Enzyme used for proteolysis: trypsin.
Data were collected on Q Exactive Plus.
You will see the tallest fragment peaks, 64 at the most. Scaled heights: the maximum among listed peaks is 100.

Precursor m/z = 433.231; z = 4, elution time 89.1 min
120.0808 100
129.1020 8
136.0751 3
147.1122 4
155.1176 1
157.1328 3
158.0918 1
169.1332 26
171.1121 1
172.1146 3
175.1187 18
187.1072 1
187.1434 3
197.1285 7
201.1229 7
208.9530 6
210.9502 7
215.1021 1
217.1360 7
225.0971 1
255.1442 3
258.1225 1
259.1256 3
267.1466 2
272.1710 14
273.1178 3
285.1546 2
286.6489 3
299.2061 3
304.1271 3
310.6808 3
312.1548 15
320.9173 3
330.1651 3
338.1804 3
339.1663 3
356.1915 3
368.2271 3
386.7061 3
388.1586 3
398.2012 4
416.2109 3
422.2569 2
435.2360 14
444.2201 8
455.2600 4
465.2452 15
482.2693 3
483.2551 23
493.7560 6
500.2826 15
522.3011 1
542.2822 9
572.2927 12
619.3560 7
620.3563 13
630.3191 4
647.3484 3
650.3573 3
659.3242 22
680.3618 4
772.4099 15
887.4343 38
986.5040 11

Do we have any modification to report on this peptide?
Modifications to report: none.

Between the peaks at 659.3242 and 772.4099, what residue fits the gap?
Taking the difference yields 113.0857, in agreement with leucine or isoleucine (L/I), residue mass 113.0841.

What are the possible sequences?
#1 KVASNFPVDLSHYPR 99%

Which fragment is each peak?
175.1187 (y1 +R) | 272.1710 (y2 +P) | 435.2360 (y3 +Y) | 572.2927 (y4 +H) | 286.6489 (y4++) | 659.3242 (y5 +S) | 330.1651 (y5++) | 772.4099 (y6 +L) | 386.7061 (y6++) | 887.4343 (y7 +D) | 444.2201 (y7++) | 986.5040 (y8 +V) | 493.7560 (y8++) | 542.2822 (y9++ +P) | 299.2061 (b3 +KVA) | 500.2826 (b5 +SN) | 647.3484 (b6 +F) | 158.0918 (y1-NH3) | 255.1442 (y2-NH3) | 368.2271 (b4-H2O) | 482.2693 (b5-H2O) | 483.2551 (b5-NH3) | 630.3191 (b6-NH3) | 619.3560 (a6) | 169.1332 (internal-PV-CO) | 171.1121 (internal-VA) | 187.1072 (internal-VD-CO) | 197.1285 (internal-PV) | 201.1229 (internal-LS) | 215.1021 (internal-VD) | 225.0971 (internal-SH) | 273.1178 (internal-ASN) | 312.1548 (internal-PVD) | 338.1804 (internal-LSH) | 388.1586 (internal-SHY) | 120.0808 (imm. F) | 136.0751 (imm. Y)

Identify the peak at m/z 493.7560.
The peak at m/z 493.7560 belongs to y8++, i.e. the last 8 residues (VDLSHYPR), charge 2+.

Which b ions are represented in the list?
b3, b5 and b6.